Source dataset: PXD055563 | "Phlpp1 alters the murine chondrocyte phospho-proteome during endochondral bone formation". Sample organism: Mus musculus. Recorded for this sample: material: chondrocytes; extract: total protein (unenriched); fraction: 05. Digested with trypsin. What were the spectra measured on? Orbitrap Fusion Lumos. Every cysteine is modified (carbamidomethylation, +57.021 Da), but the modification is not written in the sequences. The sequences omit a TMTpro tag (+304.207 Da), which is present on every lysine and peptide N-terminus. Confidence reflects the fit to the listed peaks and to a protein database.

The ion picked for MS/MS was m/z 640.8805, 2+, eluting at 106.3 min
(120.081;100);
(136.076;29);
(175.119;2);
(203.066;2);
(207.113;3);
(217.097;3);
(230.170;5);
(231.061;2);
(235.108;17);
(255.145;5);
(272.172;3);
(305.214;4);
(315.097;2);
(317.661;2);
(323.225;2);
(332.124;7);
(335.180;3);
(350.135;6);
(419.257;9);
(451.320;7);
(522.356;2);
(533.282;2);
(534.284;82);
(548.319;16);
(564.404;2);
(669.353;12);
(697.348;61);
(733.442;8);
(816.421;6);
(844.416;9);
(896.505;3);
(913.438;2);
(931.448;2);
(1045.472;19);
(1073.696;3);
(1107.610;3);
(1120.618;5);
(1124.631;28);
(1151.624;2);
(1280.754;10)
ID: SLLDYLPR
Certainty: highly likely
Close rivals: none
Molecular formula: C53[13C]7H98N12[15N]2O16
Explained intensity: 16%
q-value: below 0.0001
Protein match: SEC24 homolog C, COPII coat complex component (Sec24c, G3X972)
Organism: Mus musculus
Order not shown by the fragments: S1-D4
Peak annotations: 136.076 is Y immonium, 175.119 is y1, 255.145 is y2-NH3, 272.172 is y2, 305.214 is intact tag, 548.319 is y4, 733.442 is b4, 896.505 is b5, 1280.754 is parent